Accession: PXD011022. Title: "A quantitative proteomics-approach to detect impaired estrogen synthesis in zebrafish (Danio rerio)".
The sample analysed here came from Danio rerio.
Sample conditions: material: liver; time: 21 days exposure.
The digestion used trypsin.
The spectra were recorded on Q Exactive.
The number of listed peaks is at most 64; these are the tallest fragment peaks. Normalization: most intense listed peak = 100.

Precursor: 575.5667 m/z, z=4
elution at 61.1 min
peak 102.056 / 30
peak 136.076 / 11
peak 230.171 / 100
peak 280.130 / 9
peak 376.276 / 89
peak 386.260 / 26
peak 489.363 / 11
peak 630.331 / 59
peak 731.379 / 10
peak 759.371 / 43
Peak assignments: Imm-E at 102.056, Imm-Y at 136.076, intact tag at 230.171, y1 at 376.276, b2 at 386.260, y2 at 489.363, b4 at 630.331, a5 at 731.379, b5 at 759.371
Best candidate: [TMT6plex]-GVEDELDK[TMT6plex]YSESLK[TMT6plex] - good
Modifications: a TMT 6/10/11-plex tag on the N-terminus, a TMT 6/10/11-plex tag on K8 and a TMT 6/10/11-plex tag on K14
Formula: C93[13C]12H170N19[15N]3O34
Intensity explained: 98%
Bond coverage: 5 of 13
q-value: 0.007
Taxon: Danio rerio
Observed mass: 2298.238 Da
Order taken from the database: G1-V2, E3-D4, L6-S12